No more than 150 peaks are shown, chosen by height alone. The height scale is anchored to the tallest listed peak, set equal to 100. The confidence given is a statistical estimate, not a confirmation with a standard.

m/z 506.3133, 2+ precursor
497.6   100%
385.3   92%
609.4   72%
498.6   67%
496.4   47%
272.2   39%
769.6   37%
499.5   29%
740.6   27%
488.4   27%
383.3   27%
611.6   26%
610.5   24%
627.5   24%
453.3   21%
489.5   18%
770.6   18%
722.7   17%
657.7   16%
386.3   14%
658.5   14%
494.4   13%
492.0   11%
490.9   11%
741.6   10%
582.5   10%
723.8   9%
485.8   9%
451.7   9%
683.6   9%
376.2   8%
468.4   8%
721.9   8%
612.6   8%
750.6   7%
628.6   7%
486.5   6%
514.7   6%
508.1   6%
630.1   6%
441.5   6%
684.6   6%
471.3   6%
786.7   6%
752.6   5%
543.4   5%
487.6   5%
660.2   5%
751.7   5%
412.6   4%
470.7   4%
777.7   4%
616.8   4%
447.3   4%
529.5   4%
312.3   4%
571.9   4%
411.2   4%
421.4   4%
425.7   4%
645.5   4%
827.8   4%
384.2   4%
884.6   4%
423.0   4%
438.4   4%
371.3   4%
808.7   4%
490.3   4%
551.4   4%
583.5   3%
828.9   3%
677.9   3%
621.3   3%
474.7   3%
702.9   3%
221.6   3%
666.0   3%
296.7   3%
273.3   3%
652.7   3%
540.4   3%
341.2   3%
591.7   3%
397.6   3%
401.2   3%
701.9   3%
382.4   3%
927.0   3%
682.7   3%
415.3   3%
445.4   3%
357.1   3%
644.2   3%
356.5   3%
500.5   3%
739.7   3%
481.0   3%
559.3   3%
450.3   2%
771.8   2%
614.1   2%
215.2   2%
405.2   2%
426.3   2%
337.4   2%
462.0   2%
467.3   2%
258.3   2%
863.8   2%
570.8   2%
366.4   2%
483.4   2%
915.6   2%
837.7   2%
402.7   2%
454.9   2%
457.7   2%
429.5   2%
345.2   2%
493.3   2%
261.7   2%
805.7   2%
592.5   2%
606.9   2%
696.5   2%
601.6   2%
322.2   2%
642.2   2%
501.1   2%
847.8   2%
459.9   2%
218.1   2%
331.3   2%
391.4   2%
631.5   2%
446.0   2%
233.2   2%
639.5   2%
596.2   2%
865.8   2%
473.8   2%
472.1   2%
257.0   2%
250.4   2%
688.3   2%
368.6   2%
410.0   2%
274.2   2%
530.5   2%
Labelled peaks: 497.6: prec-H2O++ | 385.3: y3+ | 609.4: b6-H2O+ | 496.4: b5-H2O+ | 272.2: y2+ | 769.6: y7+ | 740.6: b7+ | 383.3: b4-H2O+ | 611.6: y5+ | 610.5: b6-H2O+ isotope | 627.5: b6+ | 770.6: y7+ isotope | 722.7: b7-H2O+ | 386.3: y3+ isotope | 741.6: b7+ isotope | 723.8: b7-H2O+ isotope | 612.6: y5+ isotope | 628.6: b6+ isotope | 312.3: b3-H2O+ | 384.2: b4-H2O+ isotope | 215.2: a2+ | 837.7: b8+
Candidates, best first:
#1 ELSALILPR | high
PTMs: none
Elemental formula: C46H82N12O13
Calculated monoisotopic mass: 1010.6124 Da
Error: -0.4 ppm
Bond coverage: 5 of 8
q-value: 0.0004
Observed mass: 1010.612 Da
Order not fixed by the main ion series: E1-L2, S3-A4

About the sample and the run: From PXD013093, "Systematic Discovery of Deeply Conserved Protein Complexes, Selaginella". Organism(s): Selaginella moellendorffii. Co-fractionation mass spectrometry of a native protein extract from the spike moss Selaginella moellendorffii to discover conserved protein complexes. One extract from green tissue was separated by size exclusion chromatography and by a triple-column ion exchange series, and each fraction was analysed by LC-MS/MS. Native extract in Tris/NaCl/NP40 buffer; SEC or triple-column ion exchange (PolyWax, PolyWax, PolyCAT) HPLC fractionation; SP3 or ultrafiltration buffer exchange, reduction/alkylation, trypsin digest, C18 desalting; 75 min data-dependent LC-MS/MS on Orbitrap Fusion/Lumos. Recorded for this sample: run type: fraction series; material: green tissue; extract: native protein extract, size exclusion chromatography; fraction: SEC fraction 03. Proteolytic enzyme: trypsin. Note that the instrument was Orbitrap Fusion Lumos. Fragments were measured at unit resolution, so match them within 0.5 m/z.